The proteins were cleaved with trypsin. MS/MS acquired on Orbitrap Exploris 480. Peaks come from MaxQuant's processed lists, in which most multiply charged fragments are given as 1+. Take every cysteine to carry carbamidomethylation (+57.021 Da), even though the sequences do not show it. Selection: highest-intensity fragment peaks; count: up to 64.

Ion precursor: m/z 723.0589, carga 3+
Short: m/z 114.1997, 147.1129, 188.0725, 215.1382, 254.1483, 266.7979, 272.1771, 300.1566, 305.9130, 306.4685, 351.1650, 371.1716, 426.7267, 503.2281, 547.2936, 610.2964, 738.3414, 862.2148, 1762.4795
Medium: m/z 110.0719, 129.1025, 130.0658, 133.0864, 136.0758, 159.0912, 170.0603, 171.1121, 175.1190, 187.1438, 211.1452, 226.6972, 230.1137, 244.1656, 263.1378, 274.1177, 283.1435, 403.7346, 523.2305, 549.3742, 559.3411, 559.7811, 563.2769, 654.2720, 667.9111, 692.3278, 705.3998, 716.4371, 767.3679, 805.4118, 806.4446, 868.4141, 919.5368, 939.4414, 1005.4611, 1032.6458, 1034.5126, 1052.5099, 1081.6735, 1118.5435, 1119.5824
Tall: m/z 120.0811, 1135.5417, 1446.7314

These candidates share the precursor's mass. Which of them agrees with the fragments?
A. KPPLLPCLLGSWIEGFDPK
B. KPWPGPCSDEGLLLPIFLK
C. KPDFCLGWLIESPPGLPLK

A, peptide KPPLLPCLLGSWIEGFDPK. The b and y ion matches total 11 for A, 1 for B and 2 for C.

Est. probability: 99%
Assigned peaks:
imm. F 120.0811
y1-H2O 129.1025
y1 147.1129
imm. W 159.0912
y2 244.1656
internal-IEG 300.1566
internal-LPC 371.1716
b7++ 403.7346
b5 549.3742
y5 563.2769
y6 692.3278
y7 805.4118
b7 806.4446
b8 919.5368
b9 1032.6458
y10 1135.5417